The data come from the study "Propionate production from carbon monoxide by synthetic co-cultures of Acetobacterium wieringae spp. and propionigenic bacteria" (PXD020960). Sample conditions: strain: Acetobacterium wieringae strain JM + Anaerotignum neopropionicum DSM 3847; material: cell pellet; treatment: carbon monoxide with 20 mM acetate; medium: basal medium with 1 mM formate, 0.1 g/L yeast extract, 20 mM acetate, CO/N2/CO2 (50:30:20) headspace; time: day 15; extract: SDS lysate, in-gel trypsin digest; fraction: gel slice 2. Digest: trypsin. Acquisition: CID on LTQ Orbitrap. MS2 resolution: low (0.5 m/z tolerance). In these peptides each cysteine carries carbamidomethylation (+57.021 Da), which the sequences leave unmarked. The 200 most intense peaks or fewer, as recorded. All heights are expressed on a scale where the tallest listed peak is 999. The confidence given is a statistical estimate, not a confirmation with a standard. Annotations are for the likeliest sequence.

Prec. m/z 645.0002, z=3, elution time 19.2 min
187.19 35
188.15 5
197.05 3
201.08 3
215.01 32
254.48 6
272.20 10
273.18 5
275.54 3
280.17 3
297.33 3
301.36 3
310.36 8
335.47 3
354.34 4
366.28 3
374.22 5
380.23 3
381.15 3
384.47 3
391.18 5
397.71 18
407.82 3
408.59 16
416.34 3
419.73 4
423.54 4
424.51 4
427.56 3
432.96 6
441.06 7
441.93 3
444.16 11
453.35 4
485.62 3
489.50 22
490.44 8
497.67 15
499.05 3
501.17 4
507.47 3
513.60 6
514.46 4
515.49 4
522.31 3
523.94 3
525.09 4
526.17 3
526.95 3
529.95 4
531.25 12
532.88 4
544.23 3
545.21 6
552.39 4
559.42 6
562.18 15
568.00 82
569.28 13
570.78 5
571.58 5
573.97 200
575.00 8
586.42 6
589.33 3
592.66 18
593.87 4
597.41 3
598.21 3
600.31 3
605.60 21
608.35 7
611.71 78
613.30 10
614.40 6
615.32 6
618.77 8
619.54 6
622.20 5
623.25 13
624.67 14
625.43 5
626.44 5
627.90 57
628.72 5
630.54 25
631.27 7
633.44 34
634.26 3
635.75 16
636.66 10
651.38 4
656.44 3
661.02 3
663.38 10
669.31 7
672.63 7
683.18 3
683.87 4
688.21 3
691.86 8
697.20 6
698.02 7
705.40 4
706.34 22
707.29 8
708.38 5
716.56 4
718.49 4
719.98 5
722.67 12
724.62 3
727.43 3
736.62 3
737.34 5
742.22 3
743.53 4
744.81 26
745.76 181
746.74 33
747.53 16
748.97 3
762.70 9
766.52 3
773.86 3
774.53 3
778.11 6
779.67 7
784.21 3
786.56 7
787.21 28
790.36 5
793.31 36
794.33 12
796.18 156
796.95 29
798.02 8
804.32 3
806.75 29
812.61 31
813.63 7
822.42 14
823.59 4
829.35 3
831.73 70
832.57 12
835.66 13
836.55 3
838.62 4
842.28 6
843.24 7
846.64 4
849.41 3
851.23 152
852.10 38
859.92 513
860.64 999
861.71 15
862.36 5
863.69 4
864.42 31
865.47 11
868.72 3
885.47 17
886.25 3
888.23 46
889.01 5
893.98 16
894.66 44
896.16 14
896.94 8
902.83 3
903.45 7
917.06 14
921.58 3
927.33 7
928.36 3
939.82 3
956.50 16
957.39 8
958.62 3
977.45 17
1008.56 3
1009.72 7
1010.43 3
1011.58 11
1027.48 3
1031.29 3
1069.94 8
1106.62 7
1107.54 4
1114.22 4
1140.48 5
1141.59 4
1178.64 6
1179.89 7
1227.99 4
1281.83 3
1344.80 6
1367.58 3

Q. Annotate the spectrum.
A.
y5	706.34
y6	793.31
y7	864.42
y8++	489.50
y13++	745.76
y14++	796.18
y15++	831.73
y16++	859.92
y16+++	573.97
b2	215.01
b16++	812.61
a2	187.19
y16-NH3+++ or y16-H2O+++	568.00
y16-H2O++ or y16-NH3++	851.23
y5 13C	707.29
y6 13C	794.33
y7 13C	865.47

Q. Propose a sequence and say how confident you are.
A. TLGATPSKAEIASHQMYK
Confidence: confident

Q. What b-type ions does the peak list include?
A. b2 and b16.

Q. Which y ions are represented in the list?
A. y5, y6, y7, y8, y13, y14, y15 and y16.